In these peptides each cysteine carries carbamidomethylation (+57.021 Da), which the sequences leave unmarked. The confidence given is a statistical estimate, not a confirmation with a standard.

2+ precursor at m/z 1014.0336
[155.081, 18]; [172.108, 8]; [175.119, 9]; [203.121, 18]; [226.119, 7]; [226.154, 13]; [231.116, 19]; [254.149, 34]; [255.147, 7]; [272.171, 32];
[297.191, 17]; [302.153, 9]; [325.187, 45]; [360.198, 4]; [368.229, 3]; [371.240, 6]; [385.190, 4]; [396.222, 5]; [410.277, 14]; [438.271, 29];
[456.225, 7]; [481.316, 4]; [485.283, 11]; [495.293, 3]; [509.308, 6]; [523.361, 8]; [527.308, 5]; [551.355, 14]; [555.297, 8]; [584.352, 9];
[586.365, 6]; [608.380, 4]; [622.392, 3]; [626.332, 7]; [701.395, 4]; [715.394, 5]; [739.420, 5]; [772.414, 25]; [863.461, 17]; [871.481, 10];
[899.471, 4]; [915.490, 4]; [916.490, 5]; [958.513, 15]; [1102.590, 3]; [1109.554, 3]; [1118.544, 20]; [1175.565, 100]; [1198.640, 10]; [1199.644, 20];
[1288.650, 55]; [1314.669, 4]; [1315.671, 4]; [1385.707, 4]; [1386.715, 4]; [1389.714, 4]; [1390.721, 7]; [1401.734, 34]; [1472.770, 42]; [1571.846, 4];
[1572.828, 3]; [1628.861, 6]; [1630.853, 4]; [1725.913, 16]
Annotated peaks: 1175.565 = y11; 1288.650 = y12; 325.187 = internal VAPG; 1472.770 = y14; 1401.734 = y13; 254.149 = internal PGV; 272.171 = y2; 438.271 = internal PGVAL; 772.414 = y7; 1118.544 = y10; 231.116 = b2; 203.121 = a2; 155.081 = internal PG; 863.461 = y17++; 1725.913 = y17; 958.513 = y9; 551.355 = internal PGVALL; 485.283 = y4; 871.481 = y8; 584.352 = y5; 175.119 = y1; 302.153 = b3; 555.297 = b6; 255.147 = y2-NH3; 456.225 = b5; 226.119 = internal APG; 626.332 = b7; 371.240 = y3; 1628.861 = y16; 739.420 = b8; 715.394 = y6; 1571.846 = y15
Leading candidate: MVAPGVALLGCSVGMVNVPR
Estimated probability: 99%
Modifications: only the fixed ones; Chemical formula: C87H151N25O24S3; Monoisotopic mass: 2026.0526 Da; Error: +0.0 ppm; Intensity explained: 77%; Bonds covered: 18 of 19; Protein match: Electron transfer flavoprotein-ubiquinone oxidoreductase (SPO0316, Q5LXA0); Residues: 314-333; Taxon: Ruegeria pomeroyi

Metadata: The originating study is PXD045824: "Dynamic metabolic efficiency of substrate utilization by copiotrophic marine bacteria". The study's record names Alteromonas macleodii and Ruegeria pomeroyi DSS-3. Conditions of this sample: strain: DSS-3; material: cells; medium: glucose + acetate. Peptides were produced with trypsin as the protease. Tandem mass spectra were obtained on Orbitrap Fusion.